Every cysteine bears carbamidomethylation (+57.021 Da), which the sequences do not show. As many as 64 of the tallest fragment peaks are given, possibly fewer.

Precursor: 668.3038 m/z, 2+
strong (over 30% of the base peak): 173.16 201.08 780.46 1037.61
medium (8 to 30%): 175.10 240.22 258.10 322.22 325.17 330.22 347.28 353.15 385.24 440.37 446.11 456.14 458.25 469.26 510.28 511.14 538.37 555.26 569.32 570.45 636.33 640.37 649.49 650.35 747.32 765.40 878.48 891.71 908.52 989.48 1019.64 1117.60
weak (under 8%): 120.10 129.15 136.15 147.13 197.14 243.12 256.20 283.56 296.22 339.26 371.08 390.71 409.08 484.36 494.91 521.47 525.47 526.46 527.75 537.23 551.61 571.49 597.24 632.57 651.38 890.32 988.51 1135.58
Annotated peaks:
120.10	imm. F
173.16	a2
175.10	y1
201.08	b2
322.22	y2
330.22	b3
390.71	y6-H3PO4 2+
458.25	b4
469.26	y3
538.37	y4-H3PO4
636.33	y4
747.32	y5-H2O
765.40	y5
780.46	y6-H3PO4
878.48	y6
908.52	y7-H3PO4
988.51	y7-H2O
989.48	y7-NH3
1037.61	y8-H3PO4
1117.60	y8-H2O
1135.58	y8
Sequence: SLEQIES(+79.97)FFR (prob. 0.99)
Mods: phosphorylation on S7
Elemental formula: C57H87N14O21P
Calculated monoisotopic mass: 1334.5908 Da
Taxon: Homo sapiens
Precursor neutral mass: 1334.593 Da
Order not shown by the fragments: S1-L2

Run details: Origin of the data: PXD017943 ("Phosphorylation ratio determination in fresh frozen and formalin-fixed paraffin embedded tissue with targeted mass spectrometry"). The sample comes from Homo sapiens. Sample conditions: material: formalin-fixed paraffin-embedded brain tissue; clinical group: glioblastoma multiforme. Instrument of acquisition: Orbitrap Fusion Lumos. Low-resolution MS/MS; allow 0.5 m/z on fragment masses.